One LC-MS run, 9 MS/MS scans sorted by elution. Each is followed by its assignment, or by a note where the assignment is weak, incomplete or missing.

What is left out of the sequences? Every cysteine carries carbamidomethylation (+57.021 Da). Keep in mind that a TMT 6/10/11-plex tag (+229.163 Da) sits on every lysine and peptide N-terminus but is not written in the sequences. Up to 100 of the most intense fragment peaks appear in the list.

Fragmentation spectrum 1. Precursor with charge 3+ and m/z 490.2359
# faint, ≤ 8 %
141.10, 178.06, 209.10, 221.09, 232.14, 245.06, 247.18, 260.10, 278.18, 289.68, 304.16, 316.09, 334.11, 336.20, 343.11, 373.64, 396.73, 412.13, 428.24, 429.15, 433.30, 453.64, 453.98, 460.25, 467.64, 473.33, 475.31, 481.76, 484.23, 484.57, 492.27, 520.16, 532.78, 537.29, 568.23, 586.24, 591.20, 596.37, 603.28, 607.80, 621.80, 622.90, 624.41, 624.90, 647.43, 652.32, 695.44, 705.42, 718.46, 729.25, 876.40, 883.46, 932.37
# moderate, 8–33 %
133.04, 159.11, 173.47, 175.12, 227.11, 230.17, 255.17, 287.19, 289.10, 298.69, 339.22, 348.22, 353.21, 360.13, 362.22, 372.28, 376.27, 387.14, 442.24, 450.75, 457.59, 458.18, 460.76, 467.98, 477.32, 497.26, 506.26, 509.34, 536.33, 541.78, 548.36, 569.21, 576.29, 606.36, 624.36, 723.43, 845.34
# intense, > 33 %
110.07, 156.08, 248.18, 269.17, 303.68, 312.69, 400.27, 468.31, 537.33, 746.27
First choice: GIHSVCQACAH - 99%
Chemical formula: C57[13C]4H98N19[15N]O18S2 | Theoretical neutral mass: 1467.6914 Da | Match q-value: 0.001 | Taxon: Chaetomium thermophilum | Measured neutral mass: 1467.686 Da
Explained peaks: 110.07 Imm-H | 133.04 Imm-C(cam) | 156.08 y1 | 209.10 y2-H2O | 227.11 y2 | 230.17 whole tag | 260.10 internal VC | 269.17 b3 2+ | 287.19 b1 | 289.10 internal CQ | 303.68 b4-H2O 2+ | 312.69 b4 2+ | 353.21 b5-H2O 2+ | 360.13 internal CQA | 362.22 b5 2+ | 372.28 a2 | 373.64 y6 2+ | 387.14 y3 | 400.27 b2 | 442.24 b6 2+ | 458.18 y4 | 484.23 parent-H2O 3+ | 484.57 parent-H2O 3+ iso1 | 497.26 b7-H2O 2+ | 506.26 b7 2+ | 509.34 a3 | 520.16 internal CQAC | 532.78 b8-H2O 2+ | 537.33 b3 | 541.78 b8 2+ | 569.21 y5-NH3 | 586.24 y5 | 596.37 a4 | 606.36 b4-H2O | 621.80 b9 2+ | 624.36 b4 | 695.44 a5 | 705.42 b5-H2O | 723.43 b5 | 729.25 y6-NH3 | 746.27 y6 | 845.34 y7 | 883.46 b6 | 932.37 y8

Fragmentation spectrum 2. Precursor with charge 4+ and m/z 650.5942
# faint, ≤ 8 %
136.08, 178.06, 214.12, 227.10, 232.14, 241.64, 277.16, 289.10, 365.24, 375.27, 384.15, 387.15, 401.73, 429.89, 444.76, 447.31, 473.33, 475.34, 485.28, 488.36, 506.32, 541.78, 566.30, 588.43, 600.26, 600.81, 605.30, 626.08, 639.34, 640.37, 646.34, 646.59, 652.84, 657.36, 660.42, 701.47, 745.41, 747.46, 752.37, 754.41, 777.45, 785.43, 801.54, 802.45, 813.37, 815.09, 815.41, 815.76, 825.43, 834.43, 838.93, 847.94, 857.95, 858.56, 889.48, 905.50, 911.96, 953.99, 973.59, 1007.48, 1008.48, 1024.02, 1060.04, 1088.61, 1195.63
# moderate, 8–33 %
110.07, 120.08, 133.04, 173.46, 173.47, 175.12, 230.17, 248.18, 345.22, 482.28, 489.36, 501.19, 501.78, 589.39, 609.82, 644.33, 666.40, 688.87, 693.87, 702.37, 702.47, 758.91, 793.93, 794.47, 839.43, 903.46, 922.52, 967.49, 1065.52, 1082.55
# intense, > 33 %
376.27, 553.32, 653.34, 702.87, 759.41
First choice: AN(deam)DKNESSVICQQLAHLGR - 80%; ANDKN(deam)ESSVICQQLAHLGR - 15%
Localization is not certain.
Taxon: Chaetomium thermophilum | Measured neutral mass: 2598.348 Da
Explained peaks (first sequence): 110.07 Imm-H | 133.04 Imm-C(cam) | 175.12 y1 | 230.17 whole tag | 232.14 y2 | 241.64 y4 2+ | 277.16 y5 2+ | 289.10 internal CQ | 345.22 y3 | 444.76 b4 2+ | 482.28 y4 | 501.78 b5 2+ | 541.78 y9 2+ | 553.32 y5 | 566.30 b6 2+ | 600.81 b7-H2O 2+ | 609.82 b7 2+ | 639.34 y11-NH3 2+ | 644.33 b8-H2O 2+ | 646.34 parent-NH3 4+ | 646.59 parent-NH3 4+ iso1 | 653.34 b8 2+ | 666.40 y6 | 693.87 b9-H2O 2+ | 702.87 b9 2+ | 759.41 b10 2+ | 839.43 b11 2+ | 903.46 b12 2+ | 905.50 y8-NH3 | 922.52 y8 | 967.49 b13 2+ | 1024.02 b14 2+ | 1065.52 y9-NH3 | 1082.55 y9 | 1195.63 y10

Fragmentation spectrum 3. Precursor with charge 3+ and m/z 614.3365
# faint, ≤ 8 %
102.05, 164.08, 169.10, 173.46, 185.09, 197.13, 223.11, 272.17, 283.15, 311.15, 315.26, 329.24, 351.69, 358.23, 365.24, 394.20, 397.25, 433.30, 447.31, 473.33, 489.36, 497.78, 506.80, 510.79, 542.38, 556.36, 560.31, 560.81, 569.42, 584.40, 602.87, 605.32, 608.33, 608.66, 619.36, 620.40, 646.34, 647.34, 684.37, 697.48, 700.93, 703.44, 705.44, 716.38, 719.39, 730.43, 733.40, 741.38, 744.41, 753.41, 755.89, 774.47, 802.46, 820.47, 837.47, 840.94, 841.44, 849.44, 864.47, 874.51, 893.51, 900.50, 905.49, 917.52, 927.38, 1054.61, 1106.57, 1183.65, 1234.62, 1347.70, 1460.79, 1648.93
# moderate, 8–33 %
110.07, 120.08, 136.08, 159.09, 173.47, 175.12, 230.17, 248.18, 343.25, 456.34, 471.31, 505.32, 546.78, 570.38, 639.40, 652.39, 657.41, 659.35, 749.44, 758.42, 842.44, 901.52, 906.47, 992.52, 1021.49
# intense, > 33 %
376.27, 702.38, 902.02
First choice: GALVSYN(deam)GFPSETLR - 85%
Chemical formula: C80[13C]4H130N19[15N]O26 | Theoretical neutral mass: 1839.9570 Da | Taxon: Chaetomium thermophilum | Measured neutral mass: 1839.988 Da
Explained peaks: 102.05 Imm-E | 120.08 Imm-F | 136.08 Imm-Y | 175.12 y1 | 230.17 whole tag | 351.69 y6 2+ | 358.23 b2 | 471.31 b3 | 542.38 a4 | 570.38 b4 | 605.32 y5 | 639.40 b5-H2O | 657.41 b5 | 684.37 y6-H2O | 702.38 y6 | 802.46 b6-H2O | 820.47 b6 | 849.44 y7 | 906.47 y8 | 992.52 b8 | 1021.49 y9

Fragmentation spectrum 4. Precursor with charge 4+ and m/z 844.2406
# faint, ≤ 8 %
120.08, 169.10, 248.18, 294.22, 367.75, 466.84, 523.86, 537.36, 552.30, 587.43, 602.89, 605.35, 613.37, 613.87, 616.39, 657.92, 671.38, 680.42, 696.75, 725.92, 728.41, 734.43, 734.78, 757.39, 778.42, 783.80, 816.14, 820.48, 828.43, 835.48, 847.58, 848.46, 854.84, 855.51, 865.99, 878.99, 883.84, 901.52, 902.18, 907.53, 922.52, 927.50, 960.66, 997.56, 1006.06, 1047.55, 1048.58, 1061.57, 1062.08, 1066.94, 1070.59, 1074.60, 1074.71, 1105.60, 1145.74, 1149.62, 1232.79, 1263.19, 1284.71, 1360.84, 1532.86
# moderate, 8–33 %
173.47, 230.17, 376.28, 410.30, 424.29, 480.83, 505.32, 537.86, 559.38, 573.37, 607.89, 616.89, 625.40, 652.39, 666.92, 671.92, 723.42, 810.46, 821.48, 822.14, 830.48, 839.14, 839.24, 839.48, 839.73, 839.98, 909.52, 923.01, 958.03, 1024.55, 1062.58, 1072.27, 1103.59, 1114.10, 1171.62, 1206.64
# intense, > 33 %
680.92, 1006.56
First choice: KFIINASQPASDKIFDVSAFEK selected as M+2 - 99%
Chemical formula: C145[13C]16H255N31[15N]4O42 | Theoretical neutral mass: 3370.9312 Da | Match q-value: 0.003 | Taxon: Chaetomium thermophilum | Measured neutral mass: 3372.933 Da (M+2 peak)
Explained peaks: 120.08 Imm-F | 169.10 internal PA | 230.17 whole tag | 294.22 b1 2+ | 367.75 b2 2+ | 376.28 y1 | 424.29 b3 2+ | 480.83 b4 2+ | 505.32 y2 | 537.86 b5 2+ | 573.37 b6 2+ | 587.43 b1 | 607.89 b7-H2O 2+ | 616.89 b7 2+ | 652.39 y3 | 671.38 y14 3+ | 671.92 b8-H2O 2+ | 680.92 b8 2+ | 696.75 b13 3+ | 723.42 y4 | 728.41 internal PASDK | 810.46 y5 | 821.48 y10 2+ | 839.24 parent-H2O 4+ | 839.48 parent-NH3 4+ | 839.73 parent-NH3 4+ iso1 | 839.98 parent-NH3 4+ iso2 | 847.58 b3 | 854.84 b17 3+ | 865.99 b12 2+ | 878.99 y11 2+ | 883.84 b18 3+ | 907.53 b19 3+ | 909.52 y6 | 922.52 y12 2+ | 923.01 y12 2+ iso1 | 958.03 y13 2+ | 960.66 b4 | 997.56 y14-H2O 2+ | 1006.56 y14 2+ | 1024.55 y7 | 1061.57 y15-H2O 2+ | 1062.08 y15-NH3 2+ | 1062.58 y15-NH3 2+ iso1 | 1070.59 y15 2+ | 1074.71 b5 | 1105.60 y16-NH3 2+ | 1114.10 y16 2+ | 1145.74 b6 | 1149.62 y17 2+ | 1171.62 y8 | 1206.64 y18 2+ | 1232.79 b7 | 1263.19 y19 2+ | 1284.71 y9 | 1360.84 b8

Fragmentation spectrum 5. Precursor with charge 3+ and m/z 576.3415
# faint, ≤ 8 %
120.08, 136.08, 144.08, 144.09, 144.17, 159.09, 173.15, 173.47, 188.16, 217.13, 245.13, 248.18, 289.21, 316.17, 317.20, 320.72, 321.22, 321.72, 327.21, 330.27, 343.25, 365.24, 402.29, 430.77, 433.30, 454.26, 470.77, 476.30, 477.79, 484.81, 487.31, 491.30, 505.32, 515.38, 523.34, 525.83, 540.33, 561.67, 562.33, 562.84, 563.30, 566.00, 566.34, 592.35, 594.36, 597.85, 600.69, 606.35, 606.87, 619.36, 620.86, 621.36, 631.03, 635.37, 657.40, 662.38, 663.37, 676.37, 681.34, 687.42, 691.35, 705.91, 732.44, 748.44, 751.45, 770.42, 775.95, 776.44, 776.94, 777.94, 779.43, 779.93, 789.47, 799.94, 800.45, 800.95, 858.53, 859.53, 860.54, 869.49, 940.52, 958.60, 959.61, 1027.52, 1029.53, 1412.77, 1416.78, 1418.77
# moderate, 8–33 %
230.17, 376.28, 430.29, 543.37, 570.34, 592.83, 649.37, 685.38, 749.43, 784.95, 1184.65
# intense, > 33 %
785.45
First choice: no reliable match
Measured neutral mass: 1726.003 Da

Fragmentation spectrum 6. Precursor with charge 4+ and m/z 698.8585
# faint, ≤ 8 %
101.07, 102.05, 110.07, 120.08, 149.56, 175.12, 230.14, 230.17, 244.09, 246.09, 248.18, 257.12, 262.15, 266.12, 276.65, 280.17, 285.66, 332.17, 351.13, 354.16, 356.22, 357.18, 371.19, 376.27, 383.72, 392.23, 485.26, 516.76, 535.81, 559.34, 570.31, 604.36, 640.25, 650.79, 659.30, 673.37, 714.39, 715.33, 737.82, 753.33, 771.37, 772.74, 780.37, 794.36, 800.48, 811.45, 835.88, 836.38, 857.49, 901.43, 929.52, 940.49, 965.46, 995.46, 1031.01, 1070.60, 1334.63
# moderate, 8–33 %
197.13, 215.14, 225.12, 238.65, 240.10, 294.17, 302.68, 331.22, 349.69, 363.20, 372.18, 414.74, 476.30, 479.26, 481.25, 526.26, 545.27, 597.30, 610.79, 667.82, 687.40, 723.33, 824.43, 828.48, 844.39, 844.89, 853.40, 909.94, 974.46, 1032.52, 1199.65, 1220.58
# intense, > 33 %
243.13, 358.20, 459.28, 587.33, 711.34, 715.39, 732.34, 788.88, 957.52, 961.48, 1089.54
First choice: TQQQLELEIENM(ox)GAHLNAYTSR selected as M+1 - 85%
Chemical formula: C115[13C]4H192N33[15N]O41S | Theoretical neutral mass: 2790.3809 Da | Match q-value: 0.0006 | Taxon: Chaetomium thermophilum | Measured neutral mass: 2791.405 Da (M+1 peak)
Explained peaks: 101.07 Imm-Q | 102.05 Imm-E | 110.07 Imm-H | 175.12 y1 | 215.14 internal LE-CO | 225.12 internal LE-H2O | 230.17 whole tag | 243.13 internal LE | 244.09 internal EN | 257.12 internal QQ | 262.15 y2 | 266.12 internal GAH | 331.22 b1 | 354.16 internal ELE-H2O | 356.22 internal LEL | 357.18 internal IEN | 363.20 y3 | 371.19 internal QLE | 372.18 internal ELE | 459.28 b2 | 481.25 y8 2+ | 485.26 internal LELE | 516.76 y9 2+ | 526.26 y4 | 545.27 y10 2+ | 559.34 a3 | 570.31 b3-NH3 | 587.33 b3 | 597.30 y5 | 687.40 a4 | 711.34 y6 | 715.39 b4 | 800.48 a5 | 811.45 b5-NH3 | 824.43 y7 | 828.48 b5 | 929.52 a6 | 940.49 b6-NH3 | 957.52 b6 | 961.48 y8 | 1032.52 y9 | 1070.60 b7 | 1089.54 y10 | 1199.65 b8

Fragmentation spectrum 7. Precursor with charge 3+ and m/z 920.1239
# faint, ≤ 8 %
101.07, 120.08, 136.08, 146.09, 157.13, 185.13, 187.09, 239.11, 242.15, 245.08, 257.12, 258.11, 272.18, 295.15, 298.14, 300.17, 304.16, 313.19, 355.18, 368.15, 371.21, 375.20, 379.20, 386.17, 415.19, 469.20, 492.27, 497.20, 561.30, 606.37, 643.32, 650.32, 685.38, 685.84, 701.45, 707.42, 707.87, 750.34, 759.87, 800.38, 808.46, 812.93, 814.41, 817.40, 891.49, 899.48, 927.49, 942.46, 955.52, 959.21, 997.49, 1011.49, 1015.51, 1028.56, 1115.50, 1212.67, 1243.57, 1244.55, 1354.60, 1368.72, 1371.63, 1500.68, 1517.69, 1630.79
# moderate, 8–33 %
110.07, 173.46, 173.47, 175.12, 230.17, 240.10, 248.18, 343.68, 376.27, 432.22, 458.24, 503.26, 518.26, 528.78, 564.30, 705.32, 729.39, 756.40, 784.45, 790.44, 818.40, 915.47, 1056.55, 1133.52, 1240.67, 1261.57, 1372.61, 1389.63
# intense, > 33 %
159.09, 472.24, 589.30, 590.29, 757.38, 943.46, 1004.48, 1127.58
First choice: GACAPAWLALQQQEWLDSAGAER selected as M+1 - 99%
Chemical formula: C118[13C]4H186N33[15N]O37S | Theoretical neutral mass: 2756.3543 Da | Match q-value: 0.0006 | Taxon: Chaetomium thermophilum | Measured neutral mass: 2757.350 Da (M+1 peak)
Explained peaks: 101.07 Imm-Q | 157.13 internal LA-CO | 159.09 Imm-W | 175.12 y1 | 185.13 internal LA | 230.17 whole tag | 240.10 internal QE-H2O | 242.15 internal LQ | 257.12 internal QQ | 258.11 internal QE | 272.18 internal WL-CO | 300.17 internal WL | 304.16 y2 | 313.19 internal ALQ | 355.18 internal PAW | 368.15 internal QQE-H2O | 371.21 internal AWL | 375.20 y3 | 386.17 internal QQE | 415.19 y4-NH3 | 432.22 y4 | 503.26 y5 | 518.26 b3 | 561.30 a4 | 589.30 b4 | 590.29 y6 | 705.32 y7 | 729.39 a6 | 750.34 y13-H2O 2+ | 757.38 b6 | 800.38 y8-H2O | 818.40 y8 | 915.47 a7 | 943.46 b7 | 1004.48 y9 | 1028.56 a8 | 1056.55 b8 | 1115.50 y10-H2O | 1127.58 b9 | 1133.52 y10 | 1212.67 a10 | 1240.67 b10 | 1243.57 y11-H2O | 1244.55 y11-NH3 | 1261.57 y11 | 1368.72 b11 | 1371.63 y12-H2O | 1372.61 y12-NH3 | 1389.63 y12 | 1500.68 y13-NH3 | 1517.69 y13 | 1630.79 y14

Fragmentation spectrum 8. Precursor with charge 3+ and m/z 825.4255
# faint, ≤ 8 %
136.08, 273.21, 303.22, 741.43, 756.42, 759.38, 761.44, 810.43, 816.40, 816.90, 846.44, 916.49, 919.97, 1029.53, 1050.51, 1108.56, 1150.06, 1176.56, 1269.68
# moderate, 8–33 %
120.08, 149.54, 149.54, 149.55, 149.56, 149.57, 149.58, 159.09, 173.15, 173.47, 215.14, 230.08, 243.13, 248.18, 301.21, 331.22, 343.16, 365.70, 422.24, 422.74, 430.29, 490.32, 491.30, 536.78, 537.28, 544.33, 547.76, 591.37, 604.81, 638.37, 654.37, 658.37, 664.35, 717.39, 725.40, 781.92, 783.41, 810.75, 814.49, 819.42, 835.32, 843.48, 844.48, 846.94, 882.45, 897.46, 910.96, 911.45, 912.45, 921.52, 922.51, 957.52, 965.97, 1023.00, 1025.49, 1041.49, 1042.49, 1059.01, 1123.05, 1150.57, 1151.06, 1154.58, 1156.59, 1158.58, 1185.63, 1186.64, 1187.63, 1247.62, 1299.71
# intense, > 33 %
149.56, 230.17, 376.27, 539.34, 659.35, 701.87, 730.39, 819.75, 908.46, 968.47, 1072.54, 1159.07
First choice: TVNDAINDLLIEEEDYK and a sodium ion in place of a proton (+21.982 Da), position not fixed by the fragments - 90%
Taxon: Chaetomium thermophilum | Measured neutral mass: 2473.255 Da
Explained peaks: 136.08 Imm-Y | 230.08 internal ND | 230.17 whole tag | 303.22 a1 | 331.22 b1 | 343.16 internal IND | 376.27 y1 | 430.29 b2 | 539.34 y2 | 544.33 b3 | 654.37 y3 | 659.35 b4 | 701.87 y9 2+ | 730.39 b5 | 759.38 y10 2+ | 783.41 y4 | 816.40 y11 2+ | 816.90 y11 2+ iso1 | 819.42 parent-H2O 3+ | 819.75 parent-NH3 3+ | 843.48 b6 | 908.46 y13 2+ | 912.45 y5 | 957.52 b7 | 965.97 y14 2+ | 1023.00 y15 2+ | 1072.54 b8 | 1176.56 y7 | 1185.63 b9 | 1186.64 b9 iso1 | 1187.63 b9 iso2

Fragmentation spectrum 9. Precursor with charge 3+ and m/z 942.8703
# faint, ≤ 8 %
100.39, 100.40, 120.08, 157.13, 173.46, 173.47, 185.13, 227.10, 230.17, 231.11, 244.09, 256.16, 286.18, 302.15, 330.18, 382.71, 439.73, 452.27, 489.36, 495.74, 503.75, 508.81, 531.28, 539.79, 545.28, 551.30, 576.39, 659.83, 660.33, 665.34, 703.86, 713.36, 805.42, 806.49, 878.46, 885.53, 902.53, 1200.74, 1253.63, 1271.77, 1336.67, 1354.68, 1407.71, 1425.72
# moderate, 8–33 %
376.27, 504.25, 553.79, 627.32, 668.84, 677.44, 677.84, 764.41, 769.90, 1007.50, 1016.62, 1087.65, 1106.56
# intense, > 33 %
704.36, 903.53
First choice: IAKATGATLLATFSDLNGDEK selected as M+3 - 40%
Measured neutral mass: 2825.589 Da (M+3 peak)
Explained peaks: 120.08 Imm-F | 545.28 y8-NH3 2+ | 553.79 y8 2+ | 627.32 y9 2+ | 668.84 y10-H2O 2+ | 677.84 y10 2+ | 704.36 y11-H2O 2+ | 713.36 y11 2+ | 769.90 y12 2+ | 1106.56 y8 | 1253.63 y9 | 1336.67 y10-H2O | 1354.68 y10 | 1407.71 y11-H2O | 1425.72 y11

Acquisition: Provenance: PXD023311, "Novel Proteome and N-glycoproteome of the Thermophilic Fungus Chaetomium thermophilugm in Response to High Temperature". The sample under study is from Thermochaetoides thermophila. Protein digestion was performed with trypsin. Setup: Q Exactive Plus, HCD.